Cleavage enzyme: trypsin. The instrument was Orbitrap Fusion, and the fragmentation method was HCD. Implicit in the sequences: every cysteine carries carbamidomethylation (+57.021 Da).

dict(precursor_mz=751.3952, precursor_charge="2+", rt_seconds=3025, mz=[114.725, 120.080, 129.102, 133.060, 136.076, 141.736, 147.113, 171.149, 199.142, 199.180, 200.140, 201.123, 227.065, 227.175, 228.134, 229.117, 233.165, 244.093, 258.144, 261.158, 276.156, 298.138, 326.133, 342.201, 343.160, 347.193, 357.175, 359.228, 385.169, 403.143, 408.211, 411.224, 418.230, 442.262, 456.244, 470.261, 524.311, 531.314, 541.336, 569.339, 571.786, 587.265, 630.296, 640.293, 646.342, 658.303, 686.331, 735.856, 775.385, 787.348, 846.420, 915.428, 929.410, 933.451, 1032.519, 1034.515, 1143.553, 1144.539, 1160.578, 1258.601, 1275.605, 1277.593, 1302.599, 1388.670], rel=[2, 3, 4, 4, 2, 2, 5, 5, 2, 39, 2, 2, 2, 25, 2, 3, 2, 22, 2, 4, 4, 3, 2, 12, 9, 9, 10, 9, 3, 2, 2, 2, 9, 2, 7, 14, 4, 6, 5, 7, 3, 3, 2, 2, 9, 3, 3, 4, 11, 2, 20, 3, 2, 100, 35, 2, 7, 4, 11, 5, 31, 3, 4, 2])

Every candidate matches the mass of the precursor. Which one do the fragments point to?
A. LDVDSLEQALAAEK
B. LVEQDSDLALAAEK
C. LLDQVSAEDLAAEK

C = LLDQVSAEDLAAEK. Series b and y, matched ions: 7 for A, 11 for B and 15 for C.

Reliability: 90%
Fragment ions:
129.102: y1-18
147.113: y1
199.180: a2
200.140: internal-QV-28
201.123: internal-LD-28
227.175: b2
228.134: internal-QV
229.117: internal-LD
244.093: internal-DQ
258.144: y2-18
276.156: y2
342.201: b3
343.160: internal-DQV
347.193: y3
357.175: internal-LDQ
403.143: internal-SAED
418.230: y4
456.244: internal-LDQV
470.261: b4
531.314: y5
571.786: y11-18^2
646.342: y6
686.331: y13-17^2
775.385: y7
846.420: y8
933.451: y9
1032.519: y10
1143.553: y11-17
1160.578: y11
1275.605: y12